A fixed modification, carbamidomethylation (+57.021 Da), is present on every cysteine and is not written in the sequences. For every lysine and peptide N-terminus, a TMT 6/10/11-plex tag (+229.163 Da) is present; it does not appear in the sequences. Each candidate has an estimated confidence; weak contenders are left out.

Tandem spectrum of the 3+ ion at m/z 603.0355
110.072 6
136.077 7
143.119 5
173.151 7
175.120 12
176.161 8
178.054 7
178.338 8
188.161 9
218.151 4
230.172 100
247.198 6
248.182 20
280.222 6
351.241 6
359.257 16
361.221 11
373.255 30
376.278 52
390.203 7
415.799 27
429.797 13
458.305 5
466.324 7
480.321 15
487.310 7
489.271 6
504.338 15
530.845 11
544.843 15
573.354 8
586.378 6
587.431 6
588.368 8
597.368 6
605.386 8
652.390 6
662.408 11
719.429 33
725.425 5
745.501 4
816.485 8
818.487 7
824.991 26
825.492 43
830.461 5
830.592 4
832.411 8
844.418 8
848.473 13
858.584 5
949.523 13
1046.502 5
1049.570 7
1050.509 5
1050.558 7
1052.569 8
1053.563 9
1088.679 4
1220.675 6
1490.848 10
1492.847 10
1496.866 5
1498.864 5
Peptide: KGTLTEGGTQK (99%)
Mods: only the fixed ones
Mass error: +1.5 ppm
Intensity explained: 50%
Bonds covered: 9 of 10
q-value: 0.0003
Protein: Coagulation factor V (F5, P12259)
Protein positions: 195-205
Protein's organism: Homo sapiens
Order taken from the database: G2-T3
Matched peaks:
110.072 6 ?
136.077 7 ?
143.119 5 ?
173.151 7 ?
175.120 12 ?
176.161 8 ?
178.054 7 ?
178.338 8 ?
188.161 9 ?
218.151 4 ?
230.172 100 whole tag
247.198 6 ?
248.182 20 ?
280.222 6 ?
351.241 6 ?
359.257 16 ?
361.221 11 ?
373.255 30 b3++
376.278 52 y1
390.203 7 ?
415.799 27 ?
429.797 13 b4++
458.305 5 ?
466.324 7 ?
480.321 15 b5++
487.310 7 y2-NH3
489.271 6 ?
504.338 15 y2
530.845 11 ?
544.843 15 b6++
573.354 8 b7++
586.378 6 ?
587.431 6 b1
588.368 8 ?
597.368 6 prec-NH3+++
605.386 8 y3
652.390 6 b9++
662.408 11 y4
719.429 33 y5
725.425 5 ?
745.501 4 b3
816.485 8 ?
818.487 7 ?
824.991 26 ?
825.492 43 ?
830.461 5 y6-H2O
830.592 4 a4
832.411 8 ?
844.418 8 ?
848.473 13 y6
858.584 5 b4
949.523 13 y7
1046.502 5 ?
1049.570 7 ?
1050.509 5 ?
1050.558 7 ?
1052.569 8 ?
1053.563 9 ?
1088.679 4 b6
1220.675 6 y10
1490.848 10 ?
1492.847 10 ?
1496.866 5 ?
1498.864 5 ?

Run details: Species listed for the study: Homo sapiens and Rattus norvegicus. The study compares proteomes of wild type and Mecp2 knockout rat cortex, hippocampus and cerebrospinal fluid at postnatal day 25, cerebrospinal fluid of Rett syndrome patients before and after recombinant IGF-1 treatment, and LUHMES neurons carrying Mecp2 knockout or disease-associated point mutations. Tissue and cell samples were TMT-labelled; cerebrospinal fluid was measured label-free. Only two TMT pooled runs are deposited here. The proteins underwent trypsin digestion. Fragmentation: HCD; instrument: Orbitrap Fusion Lumos.